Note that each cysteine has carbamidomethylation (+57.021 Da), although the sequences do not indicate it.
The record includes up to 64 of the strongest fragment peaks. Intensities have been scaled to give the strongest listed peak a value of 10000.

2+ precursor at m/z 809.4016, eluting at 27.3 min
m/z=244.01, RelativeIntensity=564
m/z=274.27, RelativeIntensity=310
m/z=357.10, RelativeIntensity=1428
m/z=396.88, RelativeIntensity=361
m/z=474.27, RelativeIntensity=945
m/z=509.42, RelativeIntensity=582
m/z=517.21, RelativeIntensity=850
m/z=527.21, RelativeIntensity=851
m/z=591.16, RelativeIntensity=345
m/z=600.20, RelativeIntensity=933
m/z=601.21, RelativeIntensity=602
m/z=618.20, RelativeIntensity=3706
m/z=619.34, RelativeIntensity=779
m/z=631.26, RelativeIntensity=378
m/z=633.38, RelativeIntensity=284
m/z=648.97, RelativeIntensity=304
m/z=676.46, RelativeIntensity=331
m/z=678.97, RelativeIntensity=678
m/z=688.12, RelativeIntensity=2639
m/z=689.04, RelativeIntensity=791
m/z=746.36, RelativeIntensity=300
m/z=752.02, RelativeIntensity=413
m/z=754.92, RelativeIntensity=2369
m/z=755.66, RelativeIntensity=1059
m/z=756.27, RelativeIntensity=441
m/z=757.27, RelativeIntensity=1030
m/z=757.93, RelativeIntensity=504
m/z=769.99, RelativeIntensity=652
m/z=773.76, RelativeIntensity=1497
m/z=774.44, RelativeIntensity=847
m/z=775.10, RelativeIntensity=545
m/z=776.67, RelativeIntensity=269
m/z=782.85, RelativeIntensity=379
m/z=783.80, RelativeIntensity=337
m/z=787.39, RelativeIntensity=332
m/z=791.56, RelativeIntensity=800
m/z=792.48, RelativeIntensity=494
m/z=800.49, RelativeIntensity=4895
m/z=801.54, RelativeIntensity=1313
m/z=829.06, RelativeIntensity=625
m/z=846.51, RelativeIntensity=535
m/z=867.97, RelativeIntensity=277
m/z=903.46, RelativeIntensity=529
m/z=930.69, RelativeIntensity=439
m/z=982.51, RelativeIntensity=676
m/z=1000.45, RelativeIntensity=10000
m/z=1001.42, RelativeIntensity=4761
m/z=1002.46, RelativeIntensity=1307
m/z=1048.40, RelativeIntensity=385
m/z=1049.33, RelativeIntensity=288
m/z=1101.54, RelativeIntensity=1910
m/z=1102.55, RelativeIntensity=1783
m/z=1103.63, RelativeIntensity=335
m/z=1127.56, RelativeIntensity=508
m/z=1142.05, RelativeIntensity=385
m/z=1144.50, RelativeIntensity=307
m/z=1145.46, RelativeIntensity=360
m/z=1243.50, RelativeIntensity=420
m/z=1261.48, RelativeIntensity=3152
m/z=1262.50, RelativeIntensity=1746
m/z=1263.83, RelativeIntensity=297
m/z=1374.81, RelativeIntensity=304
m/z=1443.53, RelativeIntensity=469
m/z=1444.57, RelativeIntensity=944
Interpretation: DQICTPGGTTIEAVR
Confidence in the match: 99%
Not ruled out: none
Modified residues: only the fixed ones; Formula: C66H112N20O25S; Theoretical neutral mass: 1616.7828 Da; Precursor mass error: +3.6 ppm; Explained intensity: 62%; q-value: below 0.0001; Source protein: Pyrroline-5-carboxylate reductase (proC, A0AAC9QVC7); Measured neutral mass: 1616.789 Da; Order not shown by the fragments: G8-I11, E12-A13
Labelled peaks:
y10	1000.45
precursor-18^2	800.49
y10 13C	1001.42
b5	618.20
y12	1261.48
y13^2	688.12
y11	1101.54
y12 13C	1262.50
b3	357.10
y4	474.27
b5-18	600.20
b4	517.21
b5 13C	619.34
y10-18	982.51
b2	244.01
y8	846.51
y9	903.46
b11-17	1127.56
b14	1443.53
y12-18	1243.50
y14^2	752.02
y12^2	631.26
y2	274.27
b11	1144.50

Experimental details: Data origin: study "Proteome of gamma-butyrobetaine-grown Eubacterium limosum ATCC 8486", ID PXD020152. Species of origin: Eubacterium limosum. Sample conditions: strain: ATCC 8486; genome: CP019962.1; material: cells; treatment: gamma-butyrobetaine as growth substrate; dose: 50 mM; medium: defined anaerobic low salt medium. Proteolysis: trypsin. Data were collected on Orbitrap Fusion. Fragment masses are of low resolution, good to about 0.5 m/z.